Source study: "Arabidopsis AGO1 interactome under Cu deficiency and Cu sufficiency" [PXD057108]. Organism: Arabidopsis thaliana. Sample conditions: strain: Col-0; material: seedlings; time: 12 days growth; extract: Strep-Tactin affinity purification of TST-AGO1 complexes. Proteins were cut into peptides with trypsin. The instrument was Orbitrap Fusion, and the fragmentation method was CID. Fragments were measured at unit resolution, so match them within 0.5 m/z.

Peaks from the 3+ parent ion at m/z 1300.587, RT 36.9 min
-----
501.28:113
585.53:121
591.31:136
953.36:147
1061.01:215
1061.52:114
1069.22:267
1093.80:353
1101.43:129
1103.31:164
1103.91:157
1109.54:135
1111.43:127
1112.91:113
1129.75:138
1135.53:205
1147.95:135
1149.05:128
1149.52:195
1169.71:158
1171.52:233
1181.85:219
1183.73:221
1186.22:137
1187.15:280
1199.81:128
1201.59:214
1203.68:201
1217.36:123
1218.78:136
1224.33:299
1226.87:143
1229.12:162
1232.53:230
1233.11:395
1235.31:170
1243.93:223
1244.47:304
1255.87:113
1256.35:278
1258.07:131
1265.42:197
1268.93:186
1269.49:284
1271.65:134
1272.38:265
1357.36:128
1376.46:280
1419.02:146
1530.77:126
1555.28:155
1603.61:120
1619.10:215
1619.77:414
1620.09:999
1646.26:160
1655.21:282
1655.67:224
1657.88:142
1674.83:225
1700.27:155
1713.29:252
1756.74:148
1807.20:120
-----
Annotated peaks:
501.28,y4
1061.52,y10
1530.77,y15
1674.83,y17
953.36,y19++
1268.93,y25++
1419.02,y28++
1619.10,y32++
1655.21,y33++
591.31,b6
1149.52,b12
1112.91,b22++
1376.46,b28++
Peptide call: VSTTSDAPTSDSVDTSIDKSTEGSSHASSEISGSSPQEK as its M+1 isotope
Match confidence: less likely
Neutral mass: 3898.739 Da (M+1 peak)